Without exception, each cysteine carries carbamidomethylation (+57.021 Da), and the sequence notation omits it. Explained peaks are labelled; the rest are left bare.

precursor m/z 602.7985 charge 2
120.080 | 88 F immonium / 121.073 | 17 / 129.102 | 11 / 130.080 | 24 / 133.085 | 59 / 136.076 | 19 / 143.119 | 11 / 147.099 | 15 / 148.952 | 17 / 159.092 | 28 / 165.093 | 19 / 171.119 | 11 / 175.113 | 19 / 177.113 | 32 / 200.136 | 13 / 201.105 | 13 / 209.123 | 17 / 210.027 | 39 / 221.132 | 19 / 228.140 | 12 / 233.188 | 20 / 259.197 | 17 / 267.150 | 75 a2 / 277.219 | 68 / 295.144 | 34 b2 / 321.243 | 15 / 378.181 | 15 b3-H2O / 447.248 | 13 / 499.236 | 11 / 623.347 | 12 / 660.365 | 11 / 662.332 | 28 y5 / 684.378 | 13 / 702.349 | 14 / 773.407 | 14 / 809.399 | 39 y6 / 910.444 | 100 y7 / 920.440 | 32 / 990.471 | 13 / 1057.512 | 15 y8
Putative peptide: FFTFNEMLR (90%)
Formula: C57H81N13O14S | Calculated mass: 1203.5747 Da | Bond coverage: 4 of 8 | Neutral mass: 1203.582 Da

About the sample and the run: The material is from Bacillus thuringiensis. The peptides come from proteins digested with trypsin. Data were collected on TripleTOF 6600.